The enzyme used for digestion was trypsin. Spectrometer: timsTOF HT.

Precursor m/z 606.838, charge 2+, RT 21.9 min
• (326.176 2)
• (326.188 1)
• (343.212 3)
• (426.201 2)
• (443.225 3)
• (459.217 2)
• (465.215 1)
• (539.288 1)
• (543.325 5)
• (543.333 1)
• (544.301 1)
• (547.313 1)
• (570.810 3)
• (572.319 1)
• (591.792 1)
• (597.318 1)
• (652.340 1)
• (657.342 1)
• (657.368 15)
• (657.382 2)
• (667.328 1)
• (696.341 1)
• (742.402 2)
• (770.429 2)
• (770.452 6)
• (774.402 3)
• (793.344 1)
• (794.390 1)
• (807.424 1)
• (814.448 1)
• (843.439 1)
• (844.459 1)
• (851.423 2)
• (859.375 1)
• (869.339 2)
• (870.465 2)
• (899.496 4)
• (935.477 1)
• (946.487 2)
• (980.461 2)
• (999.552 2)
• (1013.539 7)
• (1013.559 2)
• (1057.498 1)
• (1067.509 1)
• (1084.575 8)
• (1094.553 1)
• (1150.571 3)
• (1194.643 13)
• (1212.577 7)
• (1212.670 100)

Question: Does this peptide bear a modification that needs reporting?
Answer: No, there is none to report.

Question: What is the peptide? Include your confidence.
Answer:
* KANEINSIPAR (firm)

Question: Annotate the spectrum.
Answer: 343.212 [y3]; 426.201 [b4-NH3]; 443.225 [b4]; 539.288 [b5-NH3]; 543.325 [y5]; 652.340 [b6-H2O]; 657.368 [y6]; 770.452 [y7]; 870.465 [b8]; 899.496 [y8]; 1013.539 [y9]; 1084.575 [y10]; 1212.670 [parent]

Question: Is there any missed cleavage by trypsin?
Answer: Cleavage was missed after K1, for a total of 1.

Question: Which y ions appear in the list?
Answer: y3, y5, y6, y7, y8, y9 and y10.